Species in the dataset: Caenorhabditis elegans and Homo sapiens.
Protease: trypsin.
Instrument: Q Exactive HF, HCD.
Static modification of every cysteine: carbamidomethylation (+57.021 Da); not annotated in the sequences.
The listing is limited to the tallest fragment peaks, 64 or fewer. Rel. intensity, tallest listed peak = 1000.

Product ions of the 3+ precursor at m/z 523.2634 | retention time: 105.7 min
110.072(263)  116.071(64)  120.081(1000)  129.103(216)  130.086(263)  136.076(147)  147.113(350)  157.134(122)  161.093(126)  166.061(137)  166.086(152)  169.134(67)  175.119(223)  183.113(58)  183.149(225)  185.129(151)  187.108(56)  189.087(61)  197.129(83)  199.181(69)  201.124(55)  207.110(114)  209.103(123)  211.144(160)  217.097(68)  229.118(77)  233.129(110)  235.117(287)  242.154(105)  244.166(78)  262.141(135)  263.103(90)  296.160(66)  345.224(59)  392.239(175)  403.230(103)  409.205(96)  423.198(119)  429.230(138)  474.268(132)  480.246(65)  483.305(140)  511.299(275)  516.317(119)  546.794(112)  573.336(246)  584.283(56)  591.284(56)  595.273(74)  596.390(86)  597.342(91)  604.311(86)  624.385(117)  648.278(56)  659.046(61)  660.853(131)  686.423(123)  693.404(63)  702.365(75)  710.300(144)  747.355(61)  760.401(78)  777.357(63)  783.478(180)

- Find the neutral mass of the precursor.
  Applying (m/z − 1.00728) × 3 yields 1566.768 Da.

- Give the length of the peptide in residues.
  It has 14 residues.

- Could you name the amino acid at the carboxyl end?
  K = lysine.

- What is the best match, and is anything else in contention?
    ASRPVLSFDDAFDK (prob. 0.99)

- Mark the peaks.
  120.08  immonium F
129.10  y1-H2O
130.09  y1-NH3
147.11  y1
262.14  y2
409.21  y3
480.25  y4
483.31  a5
511.30  b5
595.27  y5
596.39  a6
624.39  b6
693.40  b7-H2O
710.30  y6
Likely co-fragmented peptide: FDPLVEAVR, charge 2, m/z 523.29; its peaks: y1 175.12, b2 263.10, y3 345.22, y4 474.27, y5 573.34, y6 686.42, y7 783.48